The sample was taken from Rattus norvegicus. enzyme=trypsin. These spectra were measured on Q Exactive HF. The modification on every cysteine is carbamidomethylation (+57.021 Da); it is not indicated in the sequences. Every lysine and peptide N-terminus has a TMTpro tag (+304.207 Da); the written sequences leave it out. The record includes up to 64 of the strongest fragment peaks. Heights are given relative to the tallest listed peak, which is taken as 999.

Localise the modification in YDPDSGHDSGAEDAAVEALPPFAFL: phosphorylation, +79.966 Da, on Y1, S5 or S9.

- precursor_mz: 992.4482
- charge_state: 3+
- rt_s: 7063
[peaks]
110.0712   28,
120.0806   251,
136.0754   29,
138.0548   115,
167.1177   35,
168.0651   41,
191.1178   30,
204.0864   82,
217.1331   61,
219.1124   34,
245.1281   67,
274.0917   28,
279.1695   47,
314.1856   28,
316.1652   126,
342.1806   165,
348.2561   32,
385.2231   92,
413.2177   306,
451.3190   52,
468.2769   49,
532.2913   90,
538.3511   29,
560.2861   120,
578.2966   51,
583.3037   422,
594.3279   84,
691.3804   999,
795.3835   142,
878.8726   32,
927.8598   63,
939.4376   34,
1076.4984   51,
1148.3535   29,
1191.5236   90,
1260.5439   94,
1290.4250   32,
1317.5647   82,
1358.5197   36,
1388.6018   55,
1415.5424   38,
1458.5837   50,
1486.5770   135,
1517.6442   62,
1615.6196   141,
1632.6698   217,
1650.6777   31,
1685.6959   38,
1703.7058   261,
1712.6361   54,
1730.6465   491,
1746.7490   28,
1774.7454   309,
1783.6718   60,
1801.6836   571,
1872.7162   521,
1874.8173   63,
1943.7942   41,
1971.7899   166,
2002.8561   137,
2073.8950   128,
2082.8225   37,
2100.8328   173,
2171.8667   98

The site that agrees with b6 at 939.4376 and b7 at 1076.4984 is S9 and not S5. The signal assigned to b2 at 583.3037, b4 at 795.3835 and b7 at 1076.4984 is compatible with S9 and not with Y1. Site: S9. Peptide: YDPDSGHDS[+79.9663]GAEDAAVEALPPFAFL.

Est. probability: 99%
Peak annotations: 110.0712 imm H, 120.0806 imm F, 136.0754 imm Y, 191.1178 FA-CO internal, 217.1331 PF-CO internal, 219.1124 FA internal, 245.1281 PF internal, 279.1695 y2, 316.1652 PFA internal, 342.1806 PPF internal, 413.2177 PPFA internal, 468.2769 b1, 560.2861 PPFAF internal, 583.3037 b2, 594.3279 y5, 691.3804 y6, 795.3835 b4, 927.8598 b15-H2O(2+), 939.4376 b6, 1076.4984 b7, 1191.5236 b8, 1260.5439 b9-H3PO4, 1317.5647 b10-H3PO4, 1358.5197 b9, 1388.6018 b11-H3PO4, 1415.5424 b10, 1458.5837 a11, 1486.5770 b11, 1517.6442 b12-H3PO4, 1615.6196 b12, 1632.6698 b13-H3PO4, 1703.7058 b14-H3PO4, 1712.6361 b13-H2O, 1730.6465 b13, 1774.7454 b15-H3PO4, 1783.6718 b14-H2O, 1801.6836 b14, 1872.7162 b15, 1943.7942 a16, 1971.7899 b16, 2002.8561 b17-H3PO4, 2073.8950 b18-H3PO4, 2082.8225 b17-H2O, 2100.8328 b17, 2171.8667 b18